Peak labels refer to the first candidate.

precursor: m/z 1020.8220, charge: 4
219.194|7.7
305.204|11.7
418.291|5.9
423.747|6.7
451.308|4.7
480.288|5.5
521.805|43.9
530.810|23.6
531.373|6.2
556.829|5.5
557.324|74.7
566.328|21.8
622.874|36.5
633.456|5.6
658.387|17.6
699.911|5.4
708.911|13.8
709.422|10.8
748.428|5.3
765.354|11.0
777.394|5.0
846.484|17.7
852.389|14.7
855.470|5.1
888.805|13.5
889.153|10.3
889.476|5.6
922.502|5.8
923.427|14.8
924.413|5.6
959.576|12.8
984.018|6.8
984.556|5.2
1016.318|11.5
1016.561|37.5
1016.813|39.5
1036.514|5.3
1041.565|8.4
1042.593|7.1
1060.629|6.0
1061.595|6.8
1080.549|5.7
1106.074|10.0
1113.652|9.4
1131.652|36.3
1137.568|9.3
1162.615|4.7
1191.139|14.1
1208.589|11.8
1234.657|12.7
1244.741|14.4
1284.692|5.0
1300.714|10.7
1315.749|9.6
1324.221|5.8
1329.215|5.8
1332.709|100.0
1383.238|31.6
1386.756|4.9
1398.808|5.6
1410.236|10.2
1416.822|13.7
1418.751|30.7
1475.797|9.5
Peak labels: 765.354 (y7), 852.389 (y8), 923.427 (y9), 1036.514 (y10), 1137.568 (y11), 1208.589 (y12), 1041.565 (y17^2+), 1106.074 (y18^2+), 1162.615 (y19^2+), 1191.139 (y20^2+), 1234.657 (y21^2+), 1332.709 (y23^2+), 888.805 (y23^3+), 1383.238 (y24^2+), 922.502 (y24^3+), 1418.751 (y25^2+), 418.291 (b1), 531.373 (b2), 846.484 (b5), 959.576 (b6), 1060.629 (b7), 1131.652 (b8), 1244.741 (b9), 1416.822 (b11), 1300.714 (y23-64^2+), 1324.221 (y23-17^2+), 1386.756 (y25-64^2+), 1410.236 (y25-17^2+), 1042.593 (b7-18), 1113.652 (b8-18), 1398.808 (b11-18), 1016.318 (prec-18^4+), 1016.561 (prec-17^4+), 1016.813 (prec-17^4+ isotope)
Sequences that fit: {"(itraq8)-IIADEITAIATPVSGIEDLK(itraq8)NVATIASGSIEM(ox)GR": "99%"}
PTMs: an iTRAQ 8-plex tag on the N-terminus, an iTRAQ 8-plex tag on K20 and oxidation on M32 | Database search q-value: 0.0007 | From protein: Nuclear-encoded-like protein of chloroplast gro (CPN60_2, B7FRS0) | Protein positions: 149-182 | Organism: Phaeodactylum tricornutum | Observed mass: 4079.259 Da | Order not fixed by the main ion series: A3-E5, P12-V13, D18-V22, G28-R34

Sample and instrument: The sample derives from Phaeodactylum tricornutum. Recorded for this sample: material: cells. The peptides come from proteins digested with trypsin. Instrument of acquisition: LTQ Orbitrap Velos.